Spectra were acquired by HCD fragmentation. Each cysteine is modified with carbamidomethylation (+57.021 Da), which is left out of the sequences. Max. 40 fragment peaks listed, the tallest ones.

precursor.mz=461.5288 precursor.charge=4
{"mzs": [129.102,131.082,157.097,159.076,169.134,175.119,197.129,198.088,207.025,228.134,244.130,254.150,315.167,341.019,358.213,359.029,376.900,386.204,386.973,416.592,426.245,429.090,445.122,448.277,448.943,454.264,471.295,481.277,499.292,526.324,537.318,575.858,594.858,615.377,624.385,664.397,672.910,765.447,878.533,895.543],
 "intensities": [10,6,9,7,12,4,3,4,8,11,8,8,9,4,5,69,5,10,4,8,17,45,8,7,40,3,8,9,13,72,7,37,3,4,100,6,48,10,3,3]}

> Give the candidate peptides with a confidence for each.
ASGVALPPVGVLSLRPPGR 99%

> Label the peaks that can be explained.
internal GV-CO 129.102
a2 131.082
internal GV 157.097
b2 159.076
internal PV-CO 169.134
y1 175.119
internal PV 197.129
b3-H2O 198.088
internal GVA 228.134
internal SGV 244.130
internal PVG 254.150
b4 315.167
b5 386.204
y12(3+) 416.592
y4 426.245
y8(2+) 448.277
y13(3+) 448.943
a6 471.295
b6-H2O 481.277
b6 499.292
y10(2+) 526.324
y11(2+) 575.858
y12-H2O(2+) 615.377
y12(2+) 624.385
y13-NH3(2+) 664.397
y13(2+) 672.910
y8 895.543